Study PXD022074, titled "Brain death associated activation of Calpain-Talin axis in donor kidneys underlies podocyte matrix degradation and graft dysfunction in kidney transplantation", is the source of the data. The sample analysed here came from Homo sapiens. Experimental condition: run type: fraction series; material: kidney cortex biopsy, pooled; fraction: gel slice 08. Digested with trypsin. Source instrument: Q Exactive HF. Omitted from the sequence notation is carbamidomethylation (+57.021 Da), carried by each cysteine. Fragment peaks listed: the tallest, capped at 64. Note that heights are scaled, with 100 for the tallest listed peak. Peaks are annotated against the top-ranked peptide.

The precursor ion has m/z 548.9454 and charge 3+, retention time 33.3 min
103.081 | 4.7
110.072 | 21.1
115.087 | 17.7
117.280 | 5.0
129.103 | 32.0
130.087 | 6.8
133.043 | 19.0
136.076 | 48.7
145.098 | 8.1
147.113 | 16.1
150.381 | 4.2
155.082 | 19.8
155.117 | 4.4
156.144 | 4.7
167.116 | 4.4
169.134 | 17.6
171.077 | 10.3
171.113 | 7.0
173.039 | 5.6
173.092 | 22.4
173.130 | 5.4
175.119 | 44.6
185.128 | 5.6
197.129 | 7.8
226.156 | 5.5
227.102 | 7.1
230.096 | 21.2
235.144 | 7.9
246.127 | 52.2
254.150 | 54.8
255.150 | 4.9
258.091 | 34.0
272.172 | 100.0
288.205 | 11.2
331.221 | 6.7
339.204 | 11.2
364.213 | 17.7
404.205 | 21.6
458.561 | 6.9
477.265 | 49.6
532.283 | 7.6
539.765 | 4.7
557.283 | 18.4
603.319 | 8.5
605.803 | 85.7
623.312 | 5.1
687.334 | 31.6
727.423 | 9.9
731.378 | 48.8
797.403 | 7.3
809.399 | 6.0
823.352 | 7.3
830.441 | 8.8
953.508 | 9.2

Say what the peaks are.
y10²⁺: 605.803
b3-H2O: 254.150
y8²⁺: 477.265
immonium Y: 136.076
y1: 175.119
internal PC: 258.091
y11²⁺: 687.334
b2: 173.092
internal PC-CO: 230.096
b2-H2O: 155.082
immonium C(cam): 133.043
y9²⁺: 557.283
y6²⁺: 364.213
y6: 727.423
y8: 953.508
a2: 145.098
b5: 532.283
internal PE: 227.102
internal AV: 171.113
y11³⁺: 458.561
y2: 331.221

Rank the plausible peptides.
ATVYPCPEPAVERR, probability 0.99